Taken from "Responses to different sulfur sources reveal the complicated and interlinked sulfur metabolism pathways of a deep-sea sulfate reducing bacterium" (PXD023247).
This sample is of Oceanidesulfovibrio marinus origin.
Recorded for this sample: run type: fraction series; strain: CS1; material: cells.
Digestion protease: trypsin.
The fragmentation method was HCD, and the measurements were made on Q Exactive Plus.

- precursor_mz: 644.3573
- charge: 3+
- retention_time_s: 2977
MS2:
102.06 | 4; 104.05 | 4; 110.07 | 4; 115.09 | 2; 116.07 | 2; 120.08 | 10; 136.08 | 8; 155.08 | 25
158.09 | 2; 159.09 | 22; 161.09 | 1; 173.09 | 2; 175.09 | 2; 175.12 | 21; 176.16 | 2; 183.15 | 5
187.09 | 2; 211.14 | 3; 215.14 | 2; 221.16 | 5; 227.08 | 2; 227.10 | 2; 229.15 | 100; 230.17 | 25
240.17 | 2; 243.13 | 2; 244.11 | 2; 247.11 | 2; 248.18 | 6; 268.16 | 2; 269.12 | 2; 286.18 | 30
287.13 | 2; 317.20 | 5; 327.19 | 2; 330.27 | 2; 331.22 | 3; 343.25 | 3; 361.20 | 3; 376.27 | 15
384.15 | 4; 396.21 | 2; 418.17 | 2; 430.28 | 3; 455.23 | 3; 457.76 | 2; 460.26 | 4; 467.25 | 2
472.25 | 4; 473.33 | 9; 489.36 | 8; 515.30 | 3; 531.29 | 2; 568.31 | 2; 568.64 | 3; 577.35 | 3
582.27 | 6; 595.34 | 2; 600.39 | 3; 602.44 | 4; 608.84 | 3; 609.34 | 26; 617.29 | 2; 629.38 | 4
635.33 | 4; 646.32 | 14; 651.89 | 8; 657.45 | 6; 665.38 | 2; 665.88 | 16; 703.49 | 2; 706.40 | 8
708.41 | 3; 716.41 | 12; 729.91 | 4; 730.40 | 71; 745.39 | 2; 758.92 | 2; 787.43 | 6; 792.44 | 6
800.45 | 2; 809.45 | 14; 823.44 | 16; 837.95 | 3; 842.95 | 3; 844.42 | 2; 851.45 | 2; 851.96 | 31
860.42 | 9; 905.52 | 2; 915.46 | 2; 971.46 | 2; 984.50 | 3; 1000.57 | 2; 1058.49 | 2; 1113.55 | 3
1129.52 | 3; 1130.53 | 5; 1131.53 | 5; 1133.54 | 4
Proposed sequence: (tmt)-TEADVDK(tmt)LEWGPL (prob. 99%)
Chemical formula: C82[13C]8H141N17[15N]2O27
Monoisotopic mass: 1930.0453 Da
Precursor error: +2.4 ppm
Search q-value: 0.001
Species: Oceanidesulfovibrio marinus
Neutral mass: 1930.050 Da
Peptide ends: one end was not made by the enzyme
Peak labels: 229.15 y2+, 286.18 y3+, 472.25 y4+, 331.22 b1+, 460.26 b2+, 531.29 b3+, 646.32 b4+, 745.39 b5+, 860.42 b6+, 609.34 b7++, 665.88 b8++, 730.40 b9++, 823.44 b10++, 851.96 b11++, 211.14 y2-H2O+, 268.16 y3-H2O+, 842.95 b11-H2O++, 155.08 int. GP, 215.14 int. LE-CO, 243.13 int. LE, 244.11 int. WG, 600.39 int. K(tmt)LE, 102.06 immonium E, 159.09 immonium W, 230.17 tag ion